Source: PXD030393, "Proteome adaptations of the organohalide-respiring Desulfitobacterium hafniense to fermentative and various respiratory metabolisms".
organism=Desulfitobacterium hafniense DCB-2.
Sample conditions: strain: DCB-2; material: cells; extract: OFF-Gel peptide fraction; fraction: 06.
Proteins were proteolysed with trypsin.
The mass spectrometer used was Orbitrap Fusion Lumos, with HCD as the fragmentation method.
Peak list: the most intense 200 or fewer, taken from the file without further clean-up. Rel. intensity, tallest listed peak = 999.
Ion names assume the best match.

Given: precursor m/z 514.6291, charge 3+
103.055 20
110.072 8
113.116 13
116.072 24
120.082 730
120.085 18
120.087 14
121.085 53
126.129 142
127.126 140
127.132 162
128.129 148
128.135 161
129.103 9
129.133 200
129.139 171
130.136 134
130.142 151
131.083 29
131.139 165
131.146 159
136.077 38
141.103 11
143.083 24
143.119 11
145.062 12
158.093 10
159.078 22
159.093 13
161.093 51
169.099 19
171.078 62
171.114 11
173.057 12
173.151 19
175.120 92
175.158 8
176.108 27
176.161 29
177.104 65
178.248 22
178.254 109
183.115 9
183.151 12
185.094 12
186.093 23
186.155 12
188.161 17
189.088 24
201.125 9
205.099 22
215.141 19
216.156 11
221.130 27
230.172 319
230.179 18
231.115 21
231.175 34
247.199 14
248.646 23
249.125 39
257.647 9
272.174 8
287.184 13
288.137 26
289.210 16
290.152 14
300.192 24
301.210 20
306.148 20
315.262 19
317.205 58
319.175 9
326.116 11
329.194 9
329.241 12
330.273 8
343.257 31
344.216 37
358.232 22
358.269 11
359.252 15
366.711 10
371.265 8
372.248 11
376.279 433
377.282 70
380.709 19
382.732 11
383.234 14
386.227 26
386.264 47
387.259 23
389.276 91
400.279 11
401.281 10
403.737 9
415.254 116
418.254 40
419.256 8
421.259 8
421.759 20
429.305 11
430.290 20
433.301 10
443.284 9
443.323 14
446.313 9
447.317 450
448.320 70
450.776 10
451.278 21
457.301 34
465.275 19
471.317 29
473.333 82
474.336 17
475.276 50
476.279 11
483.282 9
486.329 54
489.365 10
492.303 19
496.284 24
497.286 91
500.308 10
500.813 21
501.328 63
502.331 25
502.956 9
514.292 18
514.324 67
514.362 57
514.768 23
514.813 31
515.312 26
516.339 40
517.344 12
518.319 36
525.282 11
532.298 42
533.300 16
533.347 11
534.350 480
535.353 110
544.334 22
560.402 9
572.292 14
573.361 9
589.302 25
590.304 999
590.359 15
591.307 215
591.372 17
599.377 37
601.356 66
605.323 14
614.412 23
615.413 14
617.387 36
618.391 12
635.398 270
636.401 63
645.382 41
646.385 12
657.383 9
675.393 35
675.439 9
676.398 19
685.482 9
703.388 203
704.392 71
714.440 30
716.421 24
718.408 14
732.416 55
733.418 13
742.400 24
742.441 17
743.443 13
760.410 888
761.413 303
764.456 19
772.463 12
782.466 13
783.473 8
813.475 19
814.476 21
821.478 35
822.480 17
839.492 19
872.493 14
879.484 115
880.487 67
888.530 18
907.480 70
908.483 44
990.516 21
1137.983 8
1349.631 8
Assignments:
ion	m/z
y1	376.279
y2	447.317
y3	534.350
y4	635.398
y5	782.466
y6	839.492
b1	317.205
b2	418.254
b3	475.276
b4	590.304
b5	703.388
b6	760.410
b7	907.480
y1-H2O	358.269
y1-NH3	359.252
y2-H2O	429.305
y2-NH3	430.290
y3-H2O	516.339
y4-H2O	617.387
y5-H2O	764.456
y5-H2O++	382.732
y6-H2O	821.478
b4-H2O	572.292
b6-H2O	742.400
b8-H2O	990.516
a1	289.210
a5	675.393
a6	732.416
a7	879.484
int. TG-CO	131.083
int. LG-CO	143.119
int. GD-CO	145.062
int. TG	159.078
int. TS-CO	161.093
int. TS-H2O	171.078
int. LG	171.114
int. GD	173.057
int. GF-CO	177.104
int. TS	189.088
int. GF	205.099
int. FT-CO	221.130
int. FT-H2O	231.115
int. FT	249.125
int. GFT-H2O	288.137
int. GFT	306.148
immonium F	120.082
cleaved tag	230.172
reporter	126.129
reporter	127.126
reporter	127.132
reporter	128.129
reporter	128.135
reporter	129.133
reporter	129.139
reporter	130.136
reporter	130.142
reporter	131.139
reporter	131.146
immonium F M+1	121.085
cleaved tag M+1	231.175
y1 M+1	377.282
b2 M+1	419.256
y2 M+1	448.320
b3 M+1	476.279
y3-H2O M+1	517.344
y3 M+1	535.353
b4 M+1	591.307
y4-H2O M+1	618.391
y4 M+1	636.401
a5 M+1	676.398
b5 M+1	704.392
a6 M+1	733.418
b6 M+1	761.413
y5 M+1	783.473
y6-H2O M+1	822.480
a7 M+1	880.487
b7 M+1	908.483
Putative IDs:
  (tmt)-STGDLGFTSAK(tmt) - firm
Cleavages seen: 10 of 10 | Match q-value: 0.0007 | Residues whose order the peaks leave open: none